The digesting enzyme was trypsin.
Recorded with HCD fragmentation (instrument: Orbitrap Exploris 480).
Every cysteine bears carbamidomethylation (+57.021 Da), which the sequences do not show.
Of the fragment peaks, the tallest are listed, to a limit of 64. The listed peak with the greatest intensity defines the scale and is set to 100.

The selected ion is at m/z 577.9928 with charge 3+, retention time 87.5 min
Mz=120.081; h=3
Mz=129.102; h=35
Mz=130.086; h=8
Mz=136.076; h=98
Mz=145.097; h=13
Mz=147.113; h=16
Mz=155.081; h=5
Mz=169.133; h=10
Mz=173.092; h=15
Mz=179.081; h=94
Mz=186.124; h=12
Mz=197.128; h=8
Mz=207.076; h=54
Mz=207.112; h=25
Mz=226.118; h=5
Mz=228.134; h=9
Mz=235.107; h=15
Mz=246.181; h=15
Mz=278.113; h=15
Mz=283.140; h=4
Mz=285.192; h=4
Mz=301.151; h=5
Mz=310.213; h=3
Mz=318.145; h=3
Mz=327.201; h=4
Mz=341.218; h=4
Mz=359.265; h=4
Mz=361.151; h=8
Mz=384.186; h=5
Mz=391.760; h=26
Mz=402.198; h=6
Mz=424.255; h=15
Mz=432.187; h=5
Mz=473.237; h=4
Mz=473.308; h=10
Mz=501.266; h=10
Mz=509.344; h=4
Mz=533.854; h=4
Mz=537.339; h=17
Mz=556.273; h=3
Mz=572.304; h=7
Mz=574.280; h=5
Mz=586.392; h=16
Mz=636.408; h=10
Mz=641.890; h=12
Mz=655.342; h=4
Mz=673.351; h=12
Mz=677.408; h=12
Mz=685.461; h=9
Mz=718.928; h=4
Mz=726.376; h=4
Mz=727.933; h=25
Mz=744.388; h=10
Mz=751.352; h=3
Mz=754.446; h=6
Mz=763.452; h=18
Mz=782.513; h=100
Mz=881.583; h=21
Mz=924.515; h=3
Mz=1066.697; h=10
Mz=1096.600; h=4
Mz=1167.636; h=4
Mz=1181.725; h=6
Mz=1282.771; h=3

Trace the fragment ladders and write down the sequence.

Converting the precursor at m/z 577.9928 (3+) to neutral mass gives 1730.957 Da.

Here is the y series, read from the C-terminus and starting from water plus a proton (19.018):
y1 147.113: +128.095 = K
y2 246.181: +99.068 = V
y3 359.265: +113.084 = L/I
y4 473.308: +114.043 = N
y5 586.392: +113.084 = L/I
y6 685.461: +99.069 = V
y7 782.513: +97.052 = P
y8 881.583: +99.070 = V
y10 1066.697: +185.114 = a gap that fits G + K (order open)
y11 1181.725: +115.028 = D
y12 1282.771: +101.046 = T
Beyond the last y ion, up to the whole peptide (MH+): 449.19 = a gap (residues unknown)

b ladder, starting at 1.007 for a proton, read from the N-terminus:
b1 207.076: +206.069 = Y with the terminal +43.01
b2 278.113: +71.037 = A

The complement of y 1282.771 lies 172.09 from b 278.113: a gap that fits A + T (order open)

These steps get as far as (+43.01)-YA{172.09}TD{185.114}VPVLNLVK, leaving the gaps open. I and L are not distinguished.

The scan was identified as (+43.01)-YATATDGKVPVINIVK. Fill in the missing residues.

172.09: TA, 172.085 by calculation
185.114: GK, 185.116 by calculation
The whole peptide comes to 1730.957 Da, against 1730.957 measured.

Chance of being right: 90%
Fragment annotation: y1 +K (147.113), y2 +V (246.181), y3 +I (359.265), y4 +N (473.308), y5 +I (586.392), y6 +V (685.461), y7 +P (782.513), y7++ (391.760), y8 +V (881.583), y10 +GK (1066.697), y10++ (533.854), y11 +D (1181.725), y12 +T (1282.771), y12++ (641.890), y13++ +A (677.408), y14++ +T (727.933), y15++ +A (763.452), b1 +(+43.01)-Y (207.076), b2 +A (278.113), y1-H2O (129.102), y1-NH3 (130.086), y14-H2O++ (718.928), y15-H2O++ (754.446), b3-H2O (361.151), b4-H2O (432.187), a1 (179.081), int AT-CO (145.097), int AT-H2O (155.081), int VP-CO (169.133), int AT (173.092), int GK (186.124), int VP (197.128), int IN (228.134), int GKV (285.192), int DGK (301.151), int PVI (310.213), int VIN (327.201), int INI (341.218), int TDGK (402.198), int PVIN (424.255), int PVINI (537.339), int PVINIV (636.408), immonium Y (136.076)